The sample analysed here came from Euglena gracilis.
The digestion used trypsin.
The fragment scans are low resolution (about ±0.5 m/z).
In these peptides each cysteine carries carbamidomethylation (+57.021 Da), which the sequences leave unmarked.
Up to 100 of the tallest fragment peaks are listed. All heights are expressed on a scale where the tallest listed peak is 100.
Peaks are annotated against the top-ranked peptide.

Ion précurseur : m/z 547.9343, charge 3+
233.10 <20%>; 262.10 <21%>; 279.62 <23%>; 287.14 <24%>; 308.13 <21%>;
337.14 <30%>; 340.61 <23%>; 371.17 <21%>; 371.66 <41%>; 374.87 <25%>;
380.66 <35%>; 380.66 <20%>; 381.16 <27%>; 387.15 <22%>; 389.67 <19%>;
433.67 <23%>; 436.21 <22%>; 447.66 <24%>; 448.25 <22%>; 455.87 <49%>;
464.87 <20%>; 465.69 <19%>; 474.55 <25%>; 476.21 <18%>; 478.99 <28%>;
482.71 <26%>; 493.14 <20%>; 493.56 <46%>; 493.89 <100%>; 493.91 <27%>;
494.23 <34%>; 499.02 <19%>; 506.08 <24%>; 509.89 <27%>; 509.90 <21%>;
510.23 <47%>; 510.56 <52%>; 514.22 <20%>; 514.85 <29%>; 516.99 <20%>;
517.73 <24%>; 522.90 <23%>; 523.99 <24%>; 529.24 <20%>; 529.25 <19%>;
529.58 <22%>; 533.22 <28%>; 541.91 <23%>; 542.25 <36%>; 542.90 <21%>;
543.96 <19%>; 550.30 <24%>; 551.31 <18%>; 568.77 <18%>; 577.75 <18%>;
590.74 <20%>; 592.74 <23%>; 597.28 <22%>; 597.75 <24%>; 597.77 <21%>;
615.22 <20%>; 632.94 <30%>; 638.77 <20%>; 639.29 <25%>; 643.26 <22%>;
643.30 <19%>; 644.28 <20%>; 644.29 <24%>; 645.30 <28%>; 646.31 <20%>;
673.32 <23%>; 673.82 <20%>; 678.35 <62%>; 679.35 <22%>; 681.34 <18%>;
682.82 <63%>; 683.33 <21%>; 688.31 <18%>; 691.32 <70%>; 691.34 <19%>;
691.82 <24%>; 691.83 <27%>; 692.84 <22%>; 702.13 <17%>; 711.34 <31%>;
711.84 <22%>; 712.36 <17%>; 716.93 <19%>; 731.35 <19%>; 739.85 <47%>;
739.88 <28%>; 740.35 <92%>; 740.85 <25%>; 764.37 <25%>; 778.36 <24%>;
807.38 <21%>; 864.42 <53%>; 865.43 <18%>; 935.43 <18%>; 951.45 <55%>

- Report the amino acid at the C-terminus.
  The residue is lysine (K).

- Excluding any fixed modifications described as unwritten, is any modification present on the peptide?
  Yes. Modification list: a diglycine remnant of ubiquitin on K5.

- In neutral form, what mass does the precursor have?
  1640.781 Da, the result of (m/z minus 1.00728) times 3.

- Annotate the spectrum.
  448.25: y4 | 678.35: y6 +ET | 807.38: y7 +E | 864.42: y8 +G | 951.45: y9 +S | 476.21: y9++ | 597.28: y10++ +K(gg) | 740.35: y13++ +PST | 493.89: y13+++ | 778.36: b6 | 482.71: b8++ +GE | 673.32: b5-H2O | 233.10: a2 | 691.32: b5 or y12++ | 542.25: p-H2O+++ | 679.35: y6 isotope | 865.43: y8 isotope

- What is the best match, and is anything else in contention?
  {"YPSTK(gg)SGEETTSLK": "almost certain"}

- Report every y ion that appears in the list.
  y4, y6, y7, y8, y9, y10 and y13.

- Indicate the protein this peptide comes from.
  Heat shock protein 90 (Q6WGI6), residues 413 to 426 (shared; other genes: 1).